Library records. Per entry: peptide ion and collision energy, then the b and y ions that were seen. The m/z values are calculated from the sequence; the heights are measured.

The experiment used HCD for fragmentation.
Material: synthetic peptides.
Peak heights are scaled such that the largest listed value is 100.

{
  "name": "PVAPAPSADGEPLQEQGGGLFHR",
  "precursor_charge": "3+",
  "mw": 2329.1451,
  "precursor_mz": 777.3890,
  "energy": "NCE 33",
  "masses": [175.119, 197.128, 268.166, 312.178, 365.218, 372.201, 436.255, 459.246, 533.308, 572.330, 629.352, 669.849, 686.373, 691.377, 743.395, 762.881, 806.404, 863.426, 871.453, 947.956, 983.474, 992.468, 1000.496, 1032.001, 1067.519, 1128.554, 1338.691, 1524.755],
  "heights": [58, 100, 69, 18, 12, 4, 33, 18, 5, 6, 14, 52, 31, 6, 84, 8, 13, 8, 58, 54, 18, 40, 57, 18, 13, 28, 57, 8],
  "annotation": ["y1", "b2", "b3", "y2", "b4", "y7^2", "b5", "y3", "b6", "y4", "y5", "y12^2", "y6", "b8", "y7", "y14^2", "b9", "b10", "y8", "y18^2", "y19^2", "b11", "y9", "y20^2", "y21^2", "y10", "y12", "y14"]
}

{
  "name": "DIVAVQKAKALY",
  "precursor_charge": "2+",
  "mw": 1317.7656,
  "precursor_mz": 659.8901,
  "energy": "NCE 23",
  "masses": [182.081, 229.118, 295.165, 328.187, 366.202, 399.224, 411.248, 460.782, 477.293, 494.297, 496.300, 498.292, 512.811, 545.835, 565.334, 569.353, 602.377, 626.351, 693.429, 754.446, 821.488, 825.483, 920.556, 953.578, 991.594, 1024.615, 1090.662],
  "heights": [20, 58, 25, 50, 10, 59, 1, 5, 4, 9, 29, 30, 39, 63, 11, 100, 8, 5, 14, 2, 24, 9, 17, 14, 20, 9, 8],
  "annotation": ["y1", "b2", "y2", "b3", "y3", "b4", "y7^2", "y8^2", "b9^2", "y4", "y9^2", "b5", "b10^2", "y10^2", "y5", "b11^2", "y11^2", "b6", "y6", "b7", "y7", "b8", "y8", "b9", "y9", "b10", "y10"]
}

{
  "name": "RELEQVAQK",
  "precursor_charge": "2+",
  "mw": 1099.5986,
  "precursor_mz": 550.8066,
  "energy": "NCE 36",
  "masses": [147.113, 264.642, 275.171, 286.151, 328.672, 346.208, 378.206, 399.235, 413.725, 445.277, 528.278, 573.336, 656.336, 755.405, 815.462, 826.442, 944.505, 954.500],
  "heights": [34, 2, 13, 4, 17, 21, 9, 9, 3, 4, 37, 2, 100, 67, 1, 91, 2, 35],
  "annotation": ["y1", "b4^2", "y2", "b2", "b5^2", "y3", "b6^2", "b3", "b7^2", "y4", "b4", "y5", "b5", "b6", "y7", "b7", "y8", "b8"]
}

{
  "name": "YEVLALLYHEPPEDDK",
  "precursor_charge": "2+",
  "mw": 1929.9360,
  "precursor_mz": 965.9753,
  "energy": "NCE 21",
  "masses": [147.113, 262.140, 293.113, 377.167, 392.182, 505.266, 576.303, 603.262, 621.786, 678.328, 689.387, 700.315, 770.388, 802.471, 819.922, 829.357, 835.409, 884.444, 892.923, 1102.593, 1129.480, 1231.636, 1242.564, 1328.688, 1355.648, 1426.685, 1539.769, 1554.784, 1638.837, 1669.811, 1784.838],
  "heights": [6, 35, 16, 11, 18, 8, 18, 7, 2, 3, 28, 100, 15, 21, 21, 20, 2, 2, 2, 15, 38, 55, 25, 4, 17, 13, 4, 4, 2, 12, 4],
  "annotation": ["y1", "y2", "b2", "y3", "b3", "b4", "b5", "y5", "y10^2", "y11^2", "b6", "y6", "y13^2", "b7", "y14^2", "y7", "b14^2", "y15^2", "b15^2", "b9", "y9", "b10", "y10", "b11", "y11", "y12", "y13", "b13", "y14", "b14", "b15"]
}

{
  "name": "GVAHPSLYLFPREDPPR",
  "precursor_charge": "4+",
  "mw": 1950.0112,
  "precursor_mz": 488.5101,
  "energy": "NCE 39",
  "masses": [157.097, 175.119, 228.134, 272.172, 365.193, 369.224, 433.728, 462.246, 507.262, 549.278, 563.804, 575.302, 662.362, 793.920, 825.425, 938.509],
  "heights": [6, 35, 2, 5, 9, 100, 6, 2, 6, 4, 4, 1, 8, 3, 5, 1],
  "annotation": ["b2", "y1", "b3", "y2", "b4", "y3", "y7^2", "b5", "y8^2", "b6", "y9^2", "y14^3", "b7", "y13^2", "b8", "b9"]
}

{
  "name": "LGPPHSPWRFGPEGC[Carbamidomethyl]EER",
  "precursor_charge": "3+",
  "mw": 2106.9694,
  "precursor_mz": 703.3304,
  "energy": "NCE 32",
  "masses": [171.113, 175.119, 268.166, 304.162, 365.218, 618.775, 650.256, 760.341, 803.857, 872.386, 920.913, 933.373, 969.439, 997.950, 1080.442],
  "heights": [6, 28, 4, 15, 6, 3, 7, 52, 55, 35, 100, 4, 11, 10, 5],
  "annotation": ["b2", "y1", "b3", "y2", "b4", "y10^2", "y5", "y12^2", "y13^2", "y14^2", "y15^2", "y8", "y16^2", "y17^2", "y9"]
}

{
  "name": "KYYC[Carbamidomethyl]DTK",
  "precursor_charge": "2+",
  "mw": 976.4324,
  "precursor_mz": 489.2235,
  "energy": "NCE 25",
  "masses": [147.113, 248.160, 292.166, 523.218, 686.281, 730.286, 831.334, 849.345],
  "heights": [13, 100, 3, 8, 40, 80, 4, 78],
  "annotation": ["y1", "y2", "b2", "y4", "y5", "b5", "b6", "y6"]
}

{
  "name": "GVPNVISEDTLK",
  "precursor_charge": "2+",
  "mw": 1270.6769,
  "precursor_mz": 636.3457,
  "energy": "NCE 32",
  "masses": [147.113, 157.097, 254.150, 260.197, 361.245, 368.193, 403.219, 467.261, 476.271, 509.774, 558.301, 605.314, 607.835, 692.346, 805.430, 904.499, 1018.542, 1115.594],
  "heights": [8, 5, 1, 4, 9, 3, 1, 3, 6, 1, 100, 7, 1, 56, 56, 30, 22, 14],
  "annotation": ["y1", "b2", "b3", "y2", "y3", "b4", "y7^2", "b5", "y4", "y9^2", "y10^2", "y5", "y11^2", "y6", "y7", "y8", "y9", "y10"]
}